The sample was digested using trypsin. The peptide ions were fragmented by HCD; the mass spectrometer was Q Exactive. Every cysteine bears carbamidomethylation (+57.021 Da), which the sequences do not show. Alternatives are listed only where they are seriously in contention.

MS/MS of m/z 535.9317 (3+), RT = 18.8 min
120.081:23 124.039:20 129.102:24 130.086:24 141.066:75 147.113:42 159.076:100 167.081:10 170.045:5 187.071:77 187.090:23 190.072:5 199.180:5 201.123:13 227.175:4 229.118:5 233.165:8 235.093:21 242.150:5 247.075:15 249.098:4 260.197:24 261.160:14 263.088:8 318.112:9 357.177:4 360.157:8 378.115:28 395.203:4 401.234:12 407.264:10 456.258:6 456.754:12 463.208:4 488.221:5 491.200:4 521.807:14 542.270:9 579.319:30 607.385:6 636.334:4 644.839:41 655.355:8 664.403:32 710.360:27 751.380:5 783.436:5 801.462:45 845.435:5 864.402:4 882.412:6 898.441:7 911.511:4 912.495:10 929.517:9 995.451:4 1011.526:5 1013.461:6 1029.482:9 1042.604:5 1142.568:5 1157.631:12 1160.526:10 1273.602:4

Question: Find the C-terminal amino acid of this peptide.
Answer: It is lysine (K).

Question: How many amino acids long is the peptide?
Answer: 14 amino acid residues.

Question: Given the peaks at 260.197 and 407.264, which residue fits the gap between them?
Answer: The gap amounts to 147.067; the matching residue is phenylalanine (F) at residue mass 147.068.

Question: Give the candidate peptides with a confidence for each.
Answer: GEMMDLQHGSLFLK (prob. 0.99)

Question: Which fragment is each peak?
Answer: imm F (120.08); y1-H2O (129.10); y1-NH3 (130.09); y1 (147.11); a2 (159.08); b2 (187.07); internal-SL (201.12); internal-DL (229.12); internal-LF-CO (233.17); internal-MM-CO (235.09); internal-LQ (242.15); internal-MD (247.08); y2 (260.20); internal-LF (261.16); internal-MM (263.09); b3 (318.11); internal-DLQ (357.18); internal-MDL (360.16); internal-MMD (378.12); internal-HGSL (395.20); y7²⁺ (401.23); y3 (407.26); y8-H2O²⁺ (456.26); y8-NH3²⁺ (456.75); b9-H2O²⁺ (491.20); y9²⁺ (521.81); y10²⁺ (579.32); y5 (607.39); y11²⁺ (644.84); y6 (664.40); y12²⁺ (710.36); y7 (801.46); y8-H2O (911.51); y8-NH3 (912.50); y8 (929.52); y9 (1042.60); y10 (1157.63)

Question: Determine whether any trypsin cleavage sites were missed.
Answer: No missed cleavages.

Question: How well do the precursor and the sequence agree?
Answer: With a calculated m/z of 535.9303, the error comes to +2.6 ppm.

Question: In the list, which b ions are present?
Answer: b2 and b3.